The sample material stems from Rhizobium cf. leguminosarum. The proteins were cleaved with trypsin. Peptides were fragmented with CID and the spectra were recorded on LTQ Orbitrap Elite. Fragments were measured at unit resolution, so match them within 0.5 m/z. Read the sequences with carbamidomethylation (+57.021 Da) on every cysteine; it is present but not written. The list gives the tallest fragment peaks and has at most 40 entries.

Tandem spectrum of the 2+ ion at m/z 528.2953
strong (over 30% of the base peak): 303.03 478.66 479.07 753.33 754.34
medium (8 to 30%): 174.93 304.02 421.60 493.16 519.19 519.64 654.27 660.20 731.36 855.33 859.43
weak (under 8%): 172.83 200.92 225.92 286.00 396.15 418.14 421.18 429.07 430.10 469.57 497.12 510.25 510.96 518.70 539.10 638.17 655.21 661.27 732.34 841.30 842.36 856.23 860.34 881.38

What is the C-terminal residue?
Arginine (R).

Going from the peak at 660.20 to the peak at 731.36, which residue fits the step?
A residue mass of 71.04, that of alanine (A), matches the observed gap of 71.16.

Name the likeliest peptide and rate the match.
#1 VPQAEIDKR	99%

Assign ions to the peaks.
174.93: y1 | 303.03: y2 | 396.15: b4 | 418.14: y3 | 430.10: y7(2+) | 478.66: y8(2+) | 519.19: prec-H2O(2+) | 638.17: b6 | 660.20: y5 | 661.27: y5 isotope | 731.36: y6 | 732.34: y6 isotope | 753.33: b7 | 754.34: b7 isotope | 841.30: y7-H2O | 842.36: y7-NH3 | 859.43: y7 | 860.34: y7 isotope | 881.38: b8

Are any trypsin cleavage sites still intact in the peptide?
Missed after K8; count 1.

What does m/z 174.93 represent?
The peak at m/z 174.93 comes from y1, that is, the last residue (R), charge 1+.

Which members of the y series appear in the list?
y1, y2, y3, y5, y6, y7 and y8.

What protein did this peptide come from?
Multiple sugar transport system ATP-binding protein (GGE16_002035, A0AAE2MJ32, Rhizobium leguminosarum), residues 113 to 121; the same sequence is also encoded elsewhere (other genes: 16).